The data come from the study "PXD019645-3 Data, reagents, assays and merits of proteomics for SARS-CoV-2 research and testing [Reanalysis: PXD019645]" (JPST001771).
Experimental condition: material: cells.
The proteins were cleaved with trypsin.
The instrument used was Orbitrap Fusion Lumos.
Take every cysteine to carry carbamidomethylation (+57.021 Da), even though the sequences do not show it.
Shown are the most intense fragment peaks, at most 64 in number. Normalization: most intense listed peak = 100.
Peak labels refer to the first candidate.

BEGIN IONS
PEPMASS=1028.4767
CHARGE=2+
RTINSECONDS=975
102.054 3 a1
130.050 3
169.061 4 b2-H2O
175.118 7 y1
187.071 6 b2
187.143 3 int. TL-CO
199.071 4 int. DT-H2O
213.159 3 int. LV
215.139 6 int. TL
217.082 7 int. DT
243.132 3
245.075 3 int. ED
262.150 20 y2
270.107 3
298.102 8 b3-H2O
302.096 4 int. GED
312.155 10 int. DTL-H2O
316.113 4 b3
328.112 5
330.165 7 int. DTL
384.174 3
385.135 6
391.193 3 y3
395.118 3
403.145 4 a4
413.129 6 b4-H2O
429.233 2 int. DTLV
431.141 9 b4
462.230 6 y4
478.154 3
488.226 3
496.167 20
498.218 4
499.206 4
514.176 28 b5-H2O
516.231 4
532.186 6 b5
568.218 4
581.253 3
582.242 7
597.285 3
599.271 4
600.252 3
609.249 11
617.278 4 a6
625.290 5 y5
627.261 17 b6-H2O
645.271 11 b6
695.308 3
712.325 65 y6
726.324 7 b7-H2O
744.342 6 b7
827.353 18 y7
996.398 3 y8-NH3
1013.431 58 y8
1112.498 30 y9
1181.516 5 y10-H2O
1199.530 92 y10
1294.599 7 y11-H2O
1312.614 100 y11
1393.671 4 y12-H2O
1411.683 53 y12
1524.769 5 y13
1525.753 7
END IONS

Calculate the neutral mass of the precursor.
Computed: 2054.939 Da. Method: (m/z − 1.00728) × 2.

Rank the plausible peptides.
EGEDTLVLSVWDSYAESR - high

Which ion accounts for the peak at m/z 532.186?
What appears at m/z 532.186 is b5, namely the first 5 residues (EGEDT), charge 1+.